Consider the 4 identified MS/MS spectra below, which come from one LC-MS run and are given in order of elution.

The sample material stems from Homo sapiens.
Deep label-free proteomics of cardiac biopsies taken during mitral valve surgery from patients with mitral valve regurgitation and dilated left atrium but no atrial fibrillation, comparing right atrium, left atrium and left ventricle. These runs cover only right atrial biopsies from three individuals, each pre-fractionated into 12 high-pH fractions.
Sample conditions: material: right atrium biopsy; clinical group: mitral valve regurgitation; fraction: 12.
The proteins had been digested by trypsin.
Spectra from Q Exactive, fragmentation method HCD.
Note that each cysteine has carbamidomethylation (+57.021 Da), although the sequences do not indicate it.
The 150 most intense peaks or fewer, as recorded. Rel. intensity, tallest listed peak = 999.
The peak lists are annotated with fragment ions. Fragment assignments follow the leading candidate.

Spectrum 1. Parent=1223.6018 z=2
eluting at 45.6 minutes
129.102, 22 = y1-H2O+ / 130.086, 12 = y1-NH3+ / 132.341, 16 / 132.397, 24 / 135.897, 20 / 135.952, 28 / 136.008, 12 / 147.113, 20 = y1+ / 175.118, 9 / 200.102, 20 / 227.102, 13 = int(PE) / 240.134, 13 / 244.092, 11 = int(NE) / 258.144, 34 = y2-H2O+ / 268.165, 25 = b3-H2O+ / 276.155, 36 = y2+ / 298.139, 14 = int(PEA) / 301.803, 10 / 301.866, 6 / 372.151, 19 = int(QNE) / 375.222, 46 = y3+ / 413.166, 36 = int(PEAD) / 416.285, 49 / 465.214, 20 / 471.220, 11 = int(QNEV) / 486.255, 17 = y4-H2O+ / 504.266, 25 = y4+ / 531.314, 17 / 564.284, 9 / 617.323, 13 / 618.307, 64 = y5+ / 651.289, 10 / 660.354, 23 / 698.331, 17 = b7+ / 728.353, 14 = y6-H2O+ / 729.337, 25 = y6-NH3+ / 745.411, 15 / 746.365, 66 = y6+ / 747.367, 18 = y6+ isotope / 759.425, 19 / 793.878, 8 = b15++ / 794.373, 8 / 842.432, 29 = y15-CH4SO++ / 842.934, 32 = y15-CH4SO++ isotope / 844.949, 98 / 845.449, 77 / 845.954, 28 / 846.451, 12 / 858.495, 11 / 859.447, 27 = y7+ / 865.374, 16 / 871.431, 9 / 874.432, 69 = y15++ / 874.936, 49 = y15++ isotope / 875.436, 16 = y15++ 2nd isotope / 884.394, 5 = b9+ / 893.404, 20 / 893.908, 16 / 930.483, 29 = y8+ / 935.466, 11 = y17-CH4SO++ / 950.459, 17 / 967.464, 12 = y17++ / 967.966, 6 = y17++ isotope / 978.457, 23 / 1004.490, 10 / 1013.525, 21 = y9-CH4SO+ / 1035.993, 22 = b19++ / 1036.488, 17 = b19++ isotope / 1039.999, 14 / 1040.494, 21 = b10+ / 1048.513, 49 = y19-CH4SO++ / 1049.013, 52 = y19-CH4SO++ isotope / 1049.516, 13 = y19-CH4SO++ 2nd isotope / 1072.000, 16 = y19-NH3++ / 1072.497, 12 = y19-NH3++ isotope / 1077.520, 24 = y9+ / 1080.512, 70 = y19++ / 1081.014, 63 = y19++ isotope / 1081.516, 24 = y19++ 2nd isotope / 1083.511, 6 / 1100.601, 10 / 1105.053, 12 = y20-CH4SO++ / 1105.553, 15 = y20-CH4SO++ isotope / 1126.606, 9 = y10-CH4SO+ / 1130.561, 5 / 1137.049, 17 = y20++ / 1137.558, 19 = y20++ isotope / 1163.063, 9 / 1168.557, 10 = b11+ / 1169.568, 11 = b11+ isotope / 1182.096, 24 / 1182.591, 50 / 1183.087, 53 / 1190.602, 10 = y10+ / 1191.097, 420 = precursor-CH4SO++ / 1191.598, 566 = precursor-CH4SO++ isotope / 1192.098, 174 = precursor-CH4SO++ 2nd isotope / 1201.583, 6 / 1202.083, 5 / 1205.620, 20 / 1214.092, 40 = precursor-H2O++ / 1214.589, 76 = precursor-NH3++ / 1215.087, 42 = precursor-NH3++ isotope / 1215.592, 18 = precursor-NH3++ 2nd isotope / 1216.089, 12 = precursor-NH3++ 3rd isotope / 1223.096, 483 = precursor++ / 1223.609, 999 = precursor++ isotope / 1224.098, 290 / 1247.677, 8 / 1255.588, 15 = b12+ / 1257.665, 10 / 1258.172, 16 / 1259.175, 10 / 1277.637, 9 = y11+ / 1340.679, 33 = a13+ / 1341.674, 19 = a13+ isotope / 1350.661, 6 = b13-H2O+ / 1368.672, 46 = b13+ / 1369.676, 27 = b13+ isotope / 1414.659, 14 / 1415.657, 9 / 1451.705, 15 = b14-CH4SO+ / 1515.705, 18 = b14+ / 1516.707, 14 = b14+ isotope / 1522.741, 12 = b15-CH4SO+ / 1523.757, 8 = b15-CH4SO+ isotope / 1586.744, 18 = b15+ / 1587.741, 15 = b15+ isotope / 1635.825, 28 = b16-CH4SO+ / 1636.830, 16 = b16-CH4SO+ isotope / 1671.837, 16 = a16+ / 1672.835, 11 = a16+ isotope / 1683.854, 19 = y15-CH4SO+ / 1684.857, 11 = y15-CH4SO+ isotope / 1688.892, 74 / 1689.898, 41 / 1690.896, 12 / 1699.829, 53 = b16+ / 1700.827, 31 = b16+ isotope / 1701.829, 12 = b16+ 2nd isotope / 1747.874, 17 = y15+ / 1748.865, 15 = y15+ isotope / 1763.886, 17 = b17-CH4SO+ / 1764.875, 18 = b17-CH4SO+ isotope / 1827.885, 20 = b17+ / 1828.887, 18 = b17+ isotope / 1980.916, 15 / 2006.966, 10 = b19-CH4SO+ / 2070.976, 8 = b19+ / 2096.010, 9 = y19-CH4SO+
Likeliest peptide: ATLPEADGERQSIM(ox)AIQNEVEK isolated at M+1 (very strong)
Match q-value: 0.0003; Neutral mass: 2445.189 Da (M+1 peak)

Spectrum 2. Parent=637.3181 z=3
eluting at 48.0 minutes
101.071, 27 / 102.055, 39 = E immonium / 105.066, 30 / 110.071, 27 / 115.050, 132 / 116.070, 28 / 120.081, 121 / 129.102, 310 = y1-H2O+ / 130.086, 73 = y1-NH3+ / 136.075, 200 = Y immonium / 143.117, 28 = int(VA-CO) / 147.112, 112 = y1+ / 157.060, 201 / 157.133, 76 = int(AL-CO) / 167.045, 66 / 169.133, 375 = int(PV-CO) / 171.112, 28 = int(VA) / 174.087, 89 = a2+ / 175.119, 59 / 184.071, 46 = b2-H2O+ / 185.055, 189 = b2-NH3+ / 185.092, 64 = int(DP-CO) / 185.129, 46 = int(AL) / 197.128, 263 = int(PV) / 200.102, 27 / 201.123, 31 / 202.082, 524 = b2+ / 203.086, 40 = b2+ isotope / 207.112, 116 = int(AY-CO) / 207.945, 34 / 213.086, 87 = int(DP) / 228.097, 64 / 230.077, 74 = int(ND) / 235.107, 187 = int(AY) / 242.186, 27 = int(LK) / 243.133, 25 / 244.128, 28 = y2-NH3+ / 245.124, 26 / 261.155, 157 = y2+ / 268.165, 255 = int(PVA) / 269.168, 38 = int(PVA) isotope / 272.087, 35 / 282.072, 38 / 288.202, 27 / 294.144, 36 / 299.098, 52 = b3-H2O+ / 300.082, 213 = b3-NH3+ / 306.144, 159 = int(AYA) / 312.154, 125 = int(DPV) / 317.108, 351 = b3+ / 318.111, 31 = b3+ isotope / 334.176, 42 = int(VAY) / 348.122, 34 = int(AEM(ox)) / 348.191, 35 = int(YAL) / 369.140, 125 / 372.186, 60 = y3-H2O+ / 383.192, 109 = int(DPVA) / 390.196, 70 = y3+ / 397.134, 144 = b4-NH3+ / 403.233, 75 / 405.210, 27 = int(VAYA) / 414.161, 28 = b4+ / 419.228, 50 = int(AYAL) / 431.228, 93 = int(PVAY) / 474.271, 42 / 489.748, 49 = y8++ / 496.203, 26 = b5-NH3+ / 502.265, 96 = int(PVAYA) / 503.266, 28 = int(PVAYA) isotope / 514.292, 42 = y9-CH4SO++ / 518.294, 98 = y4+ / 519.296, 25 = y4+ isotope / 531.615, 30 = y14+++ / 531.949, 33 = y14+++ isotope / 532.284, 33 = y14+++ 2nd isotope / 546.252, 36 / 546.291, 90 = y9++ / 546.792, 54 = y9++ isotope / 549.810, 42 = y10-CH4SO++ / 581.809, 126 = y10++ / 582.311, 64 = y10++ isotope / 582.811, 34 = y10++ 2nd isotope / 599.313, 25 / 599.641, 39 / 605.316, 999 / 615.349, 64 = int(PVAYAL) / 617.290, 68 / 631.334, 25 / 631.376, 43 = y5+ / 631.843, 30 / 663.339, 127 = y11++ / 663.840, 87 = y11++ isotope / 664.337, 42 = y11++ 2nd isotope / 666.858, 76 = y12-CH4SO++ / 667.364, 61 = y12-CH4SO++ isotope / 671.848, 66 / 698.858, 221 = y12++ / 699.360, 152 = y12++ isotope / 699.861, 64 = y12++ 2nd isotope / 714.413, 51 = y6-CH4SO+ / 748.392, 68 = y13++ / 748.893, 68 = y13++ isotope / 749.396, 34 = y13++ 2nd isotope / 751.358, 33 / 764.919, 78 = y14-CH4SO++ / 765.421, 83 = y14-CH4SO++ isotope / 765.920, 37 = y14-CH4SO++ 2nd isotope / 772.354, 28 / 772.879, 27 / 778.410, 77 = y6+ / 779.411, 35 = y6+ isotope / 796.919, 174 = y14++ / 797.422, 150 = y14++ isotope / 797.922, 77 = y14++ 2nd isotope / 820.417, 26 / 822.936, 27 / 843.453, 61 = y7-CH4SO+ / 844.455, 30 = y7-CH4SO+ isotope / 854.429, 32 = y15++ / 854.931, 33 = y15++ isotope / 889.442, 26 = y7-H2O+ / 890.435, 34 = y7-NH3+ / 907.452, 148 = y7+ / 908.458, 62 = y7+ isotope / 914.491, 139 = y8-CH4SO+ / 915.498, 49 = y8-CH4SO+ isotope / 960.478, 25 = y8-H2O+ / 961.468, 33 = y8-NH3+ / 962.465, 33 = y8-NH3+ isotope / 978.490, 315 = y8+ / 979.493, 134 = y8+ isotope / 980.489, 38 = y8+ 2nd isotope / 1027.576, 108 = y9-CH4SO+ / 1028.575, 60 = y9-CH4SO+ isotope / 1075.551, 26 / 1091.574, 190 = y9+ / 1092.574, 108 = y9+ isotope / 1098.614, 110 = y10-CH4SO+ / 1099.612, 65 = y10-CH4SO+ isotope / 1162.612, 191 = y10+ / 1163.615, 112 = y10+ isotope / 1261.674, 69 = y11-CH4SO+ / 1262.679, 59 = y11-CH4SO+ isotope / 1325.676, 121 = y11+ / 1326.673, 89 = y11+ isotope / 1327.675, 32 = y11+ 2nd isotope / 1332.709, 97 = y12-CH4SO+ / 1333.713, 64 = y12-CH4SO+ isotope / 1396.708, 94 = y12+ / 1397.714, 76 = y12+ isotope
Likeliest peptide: SNDPVAYALAEM(ox)LKENK isolated at M+1 (very strong)
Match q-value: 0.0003; Neutral mass: 1908.932 Da (M+1 peak)

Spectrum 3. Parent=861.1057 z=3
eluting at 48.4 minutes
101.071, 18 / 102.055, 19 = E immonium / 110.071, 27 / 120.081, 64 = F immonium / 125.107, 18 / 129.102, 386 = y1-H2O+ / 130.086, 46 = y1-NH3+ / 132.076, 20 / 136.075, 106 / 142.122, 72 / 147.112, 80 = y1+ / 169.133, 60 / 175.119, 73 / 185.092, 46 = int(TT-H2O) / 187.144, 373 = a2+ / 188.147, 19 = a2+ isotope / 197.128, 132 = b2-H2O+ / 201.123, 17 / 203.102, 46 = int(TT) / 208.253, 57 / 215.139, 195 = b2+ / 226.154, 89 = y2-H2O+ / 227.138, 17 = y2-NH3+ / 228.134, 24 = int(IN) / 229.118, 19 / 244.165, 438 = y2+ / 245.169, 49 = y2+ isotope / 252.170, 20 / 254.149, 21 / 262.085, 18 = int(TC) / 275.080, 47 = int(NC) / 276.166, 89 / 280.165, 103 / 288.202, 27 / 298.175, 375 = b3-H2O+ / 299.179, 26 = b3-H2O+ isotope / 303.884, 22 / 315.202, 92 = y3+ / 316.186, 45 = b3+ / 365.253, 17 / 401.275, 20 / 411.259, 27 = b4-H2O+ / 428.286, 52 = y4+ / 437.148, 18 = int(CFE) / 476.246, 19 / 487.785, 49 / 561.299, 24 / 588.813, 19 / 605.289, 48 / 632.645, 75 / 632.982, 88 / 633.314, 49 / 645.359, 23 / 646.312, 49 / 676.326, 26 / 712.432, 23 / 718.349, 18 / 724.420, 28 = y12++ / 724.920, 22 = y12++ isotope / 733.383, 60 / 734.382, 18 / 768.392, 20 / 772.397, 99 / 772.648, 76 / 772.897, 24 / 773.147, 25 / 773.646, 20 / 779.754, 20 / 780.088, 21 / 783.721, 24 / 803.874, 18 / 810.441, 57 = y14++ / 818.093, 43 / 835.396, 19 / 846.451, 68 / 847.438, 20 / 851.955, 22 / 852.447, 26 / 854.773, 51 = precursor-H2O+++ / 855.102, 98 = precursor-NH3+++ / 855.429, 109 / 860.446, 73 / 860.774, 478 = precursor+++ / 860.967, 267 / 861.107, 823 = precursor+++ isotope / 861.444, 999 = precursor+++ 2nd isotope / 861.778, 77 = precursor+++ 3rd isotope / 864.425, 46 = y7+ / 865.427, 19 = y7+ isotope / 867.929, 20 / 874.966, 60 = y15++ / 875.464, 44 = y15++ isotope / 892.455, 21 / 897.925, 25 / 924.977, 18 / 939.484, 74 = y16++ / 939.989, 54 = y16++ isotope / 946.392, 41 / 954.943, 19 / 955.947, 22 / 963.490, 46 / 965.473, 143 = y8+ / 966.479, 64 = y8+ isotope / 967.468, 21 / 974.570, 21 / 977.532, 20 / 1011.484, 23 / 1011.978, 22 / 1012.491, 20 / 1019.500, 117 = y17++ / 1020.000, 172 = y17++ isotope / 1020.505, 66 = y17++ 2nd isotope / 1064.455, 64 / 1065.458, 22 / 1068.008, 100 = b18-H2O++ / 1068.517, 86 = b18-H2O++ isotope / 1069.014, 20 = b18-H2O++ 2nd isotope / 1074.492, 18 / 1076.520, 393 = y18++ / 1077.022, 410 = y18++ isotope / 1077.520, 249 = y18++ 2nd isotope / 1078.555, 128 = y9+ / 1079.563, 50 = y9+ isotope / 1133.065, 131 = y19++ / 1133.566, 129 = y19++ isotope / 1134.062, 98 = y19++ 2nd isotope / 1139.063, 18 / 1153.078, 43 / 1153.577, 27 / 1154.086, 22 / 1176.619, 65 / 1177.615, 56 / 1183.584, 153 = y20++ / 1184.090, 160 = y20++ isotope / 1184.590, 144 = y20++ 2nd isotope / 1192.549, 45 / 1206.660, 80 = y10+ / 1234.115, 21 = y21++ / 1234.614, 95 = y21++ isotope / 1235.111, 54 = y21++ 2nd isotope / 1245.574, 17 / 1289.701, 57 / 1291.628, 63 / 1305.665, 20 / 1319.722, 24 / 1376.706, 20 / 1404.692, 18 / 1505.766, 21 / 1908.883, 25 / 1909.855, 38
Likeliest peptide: LTTINCEEGDKLKLTCFELAPK isolated at M+1 (very strong)
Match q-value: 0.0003; Neutral mass: 2580.295 Da (M+1 peak)

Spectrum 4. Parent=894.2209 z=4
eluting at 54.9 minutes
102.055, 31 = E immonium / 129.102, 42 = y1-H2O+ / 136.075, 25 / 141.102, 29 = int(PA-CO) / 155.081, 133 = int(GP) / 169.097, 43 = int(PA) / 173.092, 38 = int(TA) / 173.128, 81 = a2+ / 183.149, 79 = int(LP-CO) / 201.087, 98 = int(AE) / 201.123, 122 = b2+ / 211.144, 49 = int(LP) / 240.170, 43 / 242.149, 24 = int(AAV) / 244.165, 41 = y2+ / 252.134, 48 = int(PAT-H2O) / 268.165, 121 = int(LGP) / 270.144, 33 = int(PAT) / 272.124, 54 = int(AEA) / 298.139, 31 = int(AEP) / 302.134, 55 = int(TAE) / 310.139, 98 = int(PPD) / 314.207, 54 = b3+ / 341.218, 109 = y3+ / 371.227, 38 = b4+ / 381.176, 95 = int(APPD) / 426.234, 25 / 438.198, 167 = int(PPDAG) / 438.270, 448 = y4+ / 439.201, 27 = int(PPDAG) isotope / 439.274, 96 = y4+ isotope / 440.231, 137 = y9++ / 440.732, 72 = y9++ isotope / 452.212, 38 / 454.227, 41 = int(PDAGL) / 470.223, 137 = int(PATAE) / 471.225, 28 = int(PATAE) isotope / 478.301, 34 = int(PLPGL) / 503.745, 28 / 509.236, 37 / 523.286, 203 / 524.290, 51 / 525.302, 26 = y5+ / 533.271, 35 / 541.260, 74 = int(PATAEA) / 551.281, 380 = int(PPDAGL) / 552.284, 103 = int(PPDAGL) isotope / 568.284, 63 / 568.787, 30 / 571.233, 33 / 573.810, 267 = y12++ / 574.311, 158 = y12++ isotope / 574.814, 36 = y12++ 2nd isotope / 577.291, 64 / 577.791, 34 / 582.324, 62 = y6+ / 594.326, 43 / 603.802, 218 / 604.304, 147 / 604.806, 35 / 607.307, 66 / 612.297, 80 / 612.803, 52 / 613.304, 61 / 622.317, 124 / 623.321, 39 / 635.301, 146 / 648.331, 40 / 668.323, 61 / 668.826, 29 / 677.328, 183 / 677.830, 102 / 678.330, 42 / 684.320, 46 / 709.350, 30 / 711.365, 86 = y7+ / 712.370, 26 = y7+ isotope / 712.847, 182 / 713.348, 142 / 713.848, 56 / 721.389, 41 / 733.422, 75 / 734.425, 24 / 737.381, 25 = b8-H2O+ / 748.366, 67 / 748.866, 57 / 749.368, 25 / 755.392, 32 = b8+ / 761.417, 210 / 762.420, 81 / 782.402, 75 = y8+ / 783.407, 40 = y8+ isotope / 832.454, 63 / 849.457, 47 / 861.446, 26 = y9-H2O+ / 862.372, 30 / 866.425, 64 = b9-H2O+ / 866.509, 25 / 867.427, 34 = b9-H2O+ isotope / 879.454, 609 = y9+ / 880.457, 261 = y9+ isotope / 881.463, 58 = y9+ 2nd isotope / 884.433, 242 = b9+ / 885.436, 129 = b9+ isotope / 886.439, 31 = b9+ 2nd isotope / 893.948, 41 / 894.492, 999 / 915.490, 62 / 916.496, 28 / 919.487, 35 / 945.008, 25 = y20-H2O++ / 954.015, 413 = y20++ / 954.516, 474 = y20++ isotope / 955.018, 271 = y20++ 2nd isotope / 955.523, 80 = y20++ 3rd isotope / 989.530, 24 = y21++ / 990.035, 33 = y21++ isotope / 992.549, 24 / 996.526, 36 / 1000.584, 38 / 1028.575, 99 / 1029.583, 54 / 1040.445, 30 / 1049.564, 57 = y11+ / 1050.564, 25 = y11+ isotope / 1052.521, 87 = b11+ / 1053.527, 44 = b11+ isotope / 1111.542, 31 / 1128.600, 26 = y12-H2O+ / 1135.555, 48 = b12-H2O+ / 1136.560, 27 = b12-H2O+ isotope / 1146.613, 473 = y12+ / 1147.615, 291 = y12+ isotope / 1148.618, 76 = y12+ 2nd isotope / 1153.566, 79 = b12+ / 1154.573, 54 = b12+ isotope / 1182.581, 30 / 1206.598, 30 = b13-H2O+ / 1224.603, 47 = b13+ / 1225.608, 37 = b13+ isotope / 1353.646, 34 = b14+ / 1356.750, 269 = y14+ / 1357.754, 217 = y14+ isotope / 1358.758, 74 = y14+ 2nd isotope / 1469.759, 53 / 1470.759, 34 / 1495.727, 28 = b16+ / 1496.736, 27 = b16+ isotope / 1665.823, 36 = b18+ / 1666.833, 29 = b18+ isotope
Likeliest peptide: TVLGPDTAEPATAEAAVAPPDAGLPLPGLPAEGSPPPK isolated at M+2 (very strong)
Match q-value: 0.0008; Neutral mass: 3572.854 Da (M+2 peak)